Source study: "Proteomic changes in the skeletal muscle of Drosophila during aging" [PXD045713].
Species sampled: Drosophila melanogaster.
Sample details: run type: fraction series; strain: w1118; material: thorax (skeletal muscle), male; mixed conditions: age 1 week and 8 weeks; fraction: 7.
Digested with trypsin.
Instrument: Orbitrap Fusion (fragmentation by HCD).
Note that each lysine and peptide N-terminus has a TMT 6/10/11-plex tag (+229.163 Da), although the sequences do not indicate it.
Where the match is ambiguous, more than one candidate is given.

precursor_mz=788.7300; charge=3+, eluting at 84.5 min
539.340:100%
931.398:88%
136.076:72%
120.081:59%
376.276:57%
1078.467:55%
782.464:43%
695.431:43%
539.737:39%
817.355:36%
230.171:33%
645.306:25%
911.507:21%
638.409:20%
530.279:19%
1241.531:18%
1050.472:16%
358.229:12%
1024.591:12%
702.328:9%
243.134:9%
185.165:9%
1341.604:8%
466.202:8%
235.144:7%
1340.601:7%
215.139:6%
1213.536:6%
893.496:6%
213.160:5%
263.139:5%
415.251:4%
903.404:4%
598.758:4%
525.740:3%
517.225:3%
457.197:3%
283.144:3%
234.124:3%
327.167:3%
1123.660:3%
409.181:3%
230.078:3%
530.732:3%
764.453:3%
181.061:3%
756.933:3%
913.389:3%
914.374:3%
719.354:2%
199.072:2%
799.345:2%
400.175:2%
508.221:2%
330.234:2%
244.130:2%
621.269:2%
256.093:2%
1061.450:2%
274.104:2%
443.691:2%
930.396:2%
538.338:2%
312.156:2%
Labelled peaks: y1 +K (376.276), y2 +Y (539.340), y3 +V (638.409), y4 +G (695.431), y5 +S (782.464), y6 +E (911.507), y7 +I (1024.591), y8 +V (1123.660), b1 +Q (358.229), b2 +G (415.251), b3 +D (530.279), b4 +D (645.306), b5 +G (702.328), b6 +D (817.355), b7 +N (931.398), b8 +F (1078.467), b9 +Y (1241.531), b10 +V (1340.601), y5-H2O (764.453), y6-H2O (893.496), b6-H2O (799.345), b7-H2O (913.389), b7-NH3 (914.374), b8-NH3 (1061.450), a1 (330.234), a7 (903.404), a8 (1050.472), a9 (1213.536), int VI-CO (185.165), int VI (213.160), int IE-CO (215.139), int DN (230.078), int YV-CO (235.144), int IE (243.134), int SGV (244.130), int ESG-H2O (256.093), int YV (263.139), int ESG (274.104), imm. F (120.081), imm. Y (136.076), tag ion (230.171), b10 isotope (1341.604)
Peptide call: QGDDGDNFYVIESGVYK
Match probability: 0.99
Not ruled out: none close
Theoretical neutral mass: 2363.1687 Da | Precursor mass error: -0.2 ppm | Share of listed intensity explained: 89% | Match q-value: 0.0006 | Precursor neutral mass: 2363.168 Da | Order not shown by the fragments: none